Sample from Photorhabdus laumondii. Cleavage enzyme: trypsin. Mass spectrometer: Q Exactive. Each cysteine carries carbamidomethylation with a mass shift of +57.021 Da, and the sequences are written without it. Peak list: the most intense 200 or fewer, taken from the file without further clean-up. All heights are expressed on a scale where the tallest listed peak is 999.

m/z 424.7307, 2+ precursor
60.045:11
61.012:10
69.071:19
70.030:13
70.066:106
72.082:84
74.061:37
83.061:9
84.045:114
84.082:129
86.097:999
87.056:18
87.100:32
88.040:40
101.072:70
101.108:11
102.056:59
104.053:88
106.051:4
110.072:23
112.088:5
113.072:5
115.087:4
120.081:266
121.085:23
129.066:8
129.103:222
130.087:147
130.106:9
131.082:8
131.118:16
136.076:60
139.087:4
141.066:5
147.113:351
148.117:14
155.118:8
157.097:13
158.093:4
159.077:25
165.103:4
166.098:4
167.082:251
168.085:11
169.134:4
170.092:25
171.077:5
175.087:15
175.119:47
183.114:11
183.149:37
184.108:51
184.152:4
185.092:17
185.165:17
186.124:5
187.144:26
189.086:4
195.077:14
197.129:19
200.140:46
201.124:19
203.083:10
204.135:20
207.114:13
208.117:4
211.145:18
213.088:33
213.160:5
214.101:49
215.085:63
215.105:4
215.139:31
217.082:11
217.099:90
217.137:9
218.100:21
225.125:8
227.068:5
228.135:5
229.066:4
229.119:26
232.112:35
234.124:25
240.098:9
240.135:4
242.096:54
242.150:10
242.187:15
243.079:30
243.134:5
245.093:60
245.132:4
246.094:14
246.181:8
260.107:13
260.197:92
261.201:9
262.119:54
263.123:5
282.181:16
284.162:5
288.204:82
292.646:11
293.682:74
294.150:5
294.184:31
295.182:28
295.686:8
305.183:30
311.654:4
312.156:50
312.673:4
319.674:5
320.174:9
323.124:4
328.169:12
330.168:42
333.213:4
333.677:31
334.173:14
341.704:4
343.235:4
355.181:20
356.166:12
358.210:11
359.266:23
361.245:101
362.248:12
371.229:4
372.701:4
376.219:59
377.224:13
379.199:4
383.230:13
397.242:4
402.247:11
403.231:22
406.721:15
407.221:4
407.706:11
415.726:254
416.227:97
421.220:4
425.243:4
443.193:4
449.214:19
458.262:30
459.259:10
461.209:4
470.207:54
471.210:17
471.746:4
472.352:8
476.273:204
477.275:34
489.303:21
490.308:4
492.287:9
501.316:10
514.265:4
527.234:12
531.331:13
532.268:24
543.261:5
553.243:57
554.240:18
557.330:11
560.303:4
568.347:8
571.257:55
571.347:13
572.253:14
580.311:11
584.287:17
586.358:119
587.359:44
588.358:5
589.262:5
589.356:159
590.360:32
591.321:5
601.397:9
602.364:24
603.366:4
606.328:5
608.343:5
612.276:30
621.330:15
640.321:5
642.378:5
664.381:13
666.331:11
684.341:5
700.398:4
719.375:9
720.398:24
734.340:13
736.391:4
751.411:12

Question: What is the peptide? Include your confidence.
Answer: QMIDTIK
Estimated probability: 0.99

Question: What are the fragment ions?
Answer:
mz,ion
74.061,immonium T
84.045,immonium Q-17
84.082,immonium K-17
86.097,immonium L/I
87.100,immonium L/I+i
88.040,immonium D
101.072,a1
101.108,immonium K
104.053,immonium M
129.103,y1-18
130.087,y1-17
130.106,y1-18+i
147.113,y1
148.117,y1+i
187.144,int TI-28
189.086,int DT-28
197.129,int TI-18
201.124,int ID-28
215.139,int TI
217.082,int DT
217.137,int MI-28
229.119,int ID
232.112,a2
242.096,b2-18
242.187,y2-18
243.079,b2-17
245.132,int MI
260.107,b2
260.197,y2
261.201,y2+i
295.182,y5^2
295.686,y5^2+i
312.156,int IDT-18
330.168,int IDT
343.235,y3-18
355.181,b3-18
356.166,b3-17
361.245,y3
362.248,y3+i
415.726,prec-18^2
416.227,prec-18^2+i
458.262,y4-18
459.259,y4-18+i
461.209,int MIDT
470.207,b4-18
471.210,b4-18+i
476.273,y4
477.275,y4+i
571.257,b5-18
571.347,y5-18
572.253,b5-18+i
589.262,b5
589.356,y5
590.360,y5+i
684.341,b6-18
720.398,y6

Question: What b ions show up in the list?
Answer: b2 and b5.